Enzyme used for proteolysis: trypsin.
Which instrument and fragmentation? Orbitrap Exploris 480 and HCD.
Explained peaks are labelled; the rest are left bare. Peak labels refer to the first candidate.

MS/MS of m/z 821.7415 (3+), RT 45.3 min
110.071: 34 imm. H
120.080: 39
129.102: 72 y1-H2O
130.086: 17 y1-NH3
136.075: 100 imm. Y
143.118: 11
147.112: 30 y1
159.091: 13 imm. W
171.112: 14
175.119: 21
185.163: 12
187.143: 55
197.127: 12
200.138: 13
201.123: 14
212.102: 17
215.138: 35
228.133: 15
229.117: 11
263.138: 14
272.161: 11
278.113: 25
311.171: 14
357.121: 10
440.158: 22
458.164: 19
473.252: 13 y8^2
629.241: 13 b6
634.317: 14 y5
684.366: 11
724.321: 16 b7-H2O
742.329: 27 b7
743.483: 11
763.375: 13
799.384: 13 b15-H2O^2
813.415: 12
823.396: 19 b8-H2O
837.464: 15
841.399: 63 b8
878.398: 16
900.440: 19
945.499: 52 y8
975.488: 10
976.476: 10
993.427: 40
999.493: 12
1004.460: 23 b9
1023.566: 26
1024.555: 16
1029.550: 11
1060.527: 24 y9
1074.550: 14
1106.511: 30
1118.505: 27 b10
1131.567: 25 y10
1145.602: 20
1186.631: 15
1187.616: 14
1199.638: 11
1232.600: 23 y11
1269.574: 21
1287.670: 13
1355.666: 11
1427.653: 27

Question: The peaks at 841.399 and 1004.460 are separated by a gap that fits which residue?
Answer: Gap: 163.061 | Match: tyrosine (Y) | Residue mass: 163.063

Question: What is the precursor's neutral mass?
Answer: The neutral mass is 2462.203 Da, from (m/z − 1.00728) × 3.

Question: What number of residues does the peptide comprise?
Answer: Its length is 22 residues.

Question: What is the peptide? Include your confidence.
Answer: TTSHDSIVYNLTADPTLTEAWK, 99%
Likely co-fragmented peptide: TLGTYIDDIDQTMR/2 at m/z 821.40, with 175.119 is y1 | 215.138 is b2 | 272.161 is b3 | 763.375 is y6 | 878.398 is y7 | 993.427 is y8 | 1106.511 is y9 | 1269.574 is y10